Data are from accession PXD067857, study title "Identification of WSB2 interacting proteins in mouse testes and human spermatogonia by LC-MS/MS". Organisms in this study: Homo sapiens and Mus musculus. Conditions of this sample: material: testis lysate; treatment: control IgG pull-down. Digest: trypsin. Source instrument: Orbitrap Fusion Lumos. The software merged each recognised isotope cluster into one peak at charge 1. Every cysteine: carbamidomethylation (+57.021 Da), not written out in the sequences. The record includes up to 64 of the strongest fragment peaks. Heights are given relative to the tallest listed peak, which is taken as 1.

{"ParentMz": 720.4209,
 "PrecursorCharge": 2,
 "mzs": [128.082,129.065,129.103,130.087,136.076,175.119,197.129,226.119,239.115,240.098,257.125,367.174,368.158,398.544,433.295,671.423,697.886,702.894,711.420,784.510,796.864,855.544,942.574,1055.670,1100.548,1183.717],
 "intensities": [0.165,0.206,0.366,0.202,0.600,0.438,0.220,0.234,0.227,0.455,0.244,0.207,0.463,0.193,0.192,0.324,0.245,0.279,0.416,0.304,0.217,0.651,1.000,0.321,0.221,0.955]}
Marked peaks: y1 175.119 | y5 671.423 | y6 784.510 | y7 855.544 | y8 942.574 | y9 1055.670 | y10 1183.717 | b2 257.125 | b2-H2O 239.115 | b2-NH3 240.098 | b3-H2O 367.174 | b3-NH3 368.158 | precursor-H2O++ 711.420
Sequence: QQQLSALK[Formyl]VLQR, good
Modified residues: formylation on K8; Molecular formula: C62H110N20O19; Precursor mass error: +1.1 ppm; Share of listed intensity explained: 64%; Backbone bonds with an ion: 7 of 11; Neutral mass: 1438.827 Da; Stretches of unproven order: K8-Q11